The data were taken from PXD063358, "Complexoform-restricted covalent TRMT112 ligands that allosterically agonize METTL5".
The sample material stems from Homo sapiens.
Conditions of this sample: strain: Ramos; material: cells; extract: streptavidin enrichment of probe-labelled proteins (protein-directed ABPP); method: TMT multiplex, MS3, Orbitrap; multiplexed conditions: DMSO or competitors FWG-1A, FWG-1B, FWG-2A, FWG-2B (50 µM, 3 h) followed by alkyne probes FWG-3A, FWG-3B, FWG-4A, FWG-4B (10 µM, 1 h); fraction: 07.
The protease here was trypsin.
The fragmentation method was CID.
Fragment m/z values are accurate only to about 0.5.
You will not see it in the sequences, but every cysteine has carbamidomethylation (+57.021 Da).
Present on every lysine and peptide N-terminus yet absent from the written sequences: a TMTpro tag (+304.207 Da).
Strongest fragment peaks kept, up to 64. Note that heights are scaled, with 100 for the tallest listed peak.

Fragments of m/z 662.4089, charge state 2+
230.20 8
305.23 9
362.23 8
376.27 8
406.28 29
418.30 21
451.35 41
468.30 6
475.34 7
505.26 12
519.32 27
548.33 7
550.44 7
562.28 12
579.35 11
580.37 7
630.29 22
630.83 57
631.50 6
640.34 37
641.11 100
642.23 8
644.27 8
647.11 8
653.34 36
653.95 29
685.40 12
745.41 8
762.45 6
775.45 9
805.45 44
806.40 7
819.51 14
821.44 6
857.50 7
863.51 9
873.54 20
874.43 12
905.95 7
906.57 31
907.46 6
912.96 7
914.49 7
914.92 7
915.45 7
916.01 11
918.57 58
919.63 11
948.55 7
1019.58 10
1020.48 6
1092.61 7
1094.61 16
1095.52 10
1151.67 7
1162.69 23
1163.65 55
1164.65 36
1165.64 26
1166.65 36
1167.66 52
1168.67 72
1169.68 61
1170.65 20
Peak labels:
ion	m/z
y1 +K	451.35
y4 +PTI	762.45
y5 +G	819.51
y6 +E	948.55
b1 +A	376.27
b2 +E	505.26
b3 +G	562.28
b6 +PTI	873.54
y4-17	745.41
precursor-18^2	653.34
b6 M+1	874.43
Proposed peptides: {"AEGPTIK": 0.60}
Precursor neutral mass: 1322.803 Da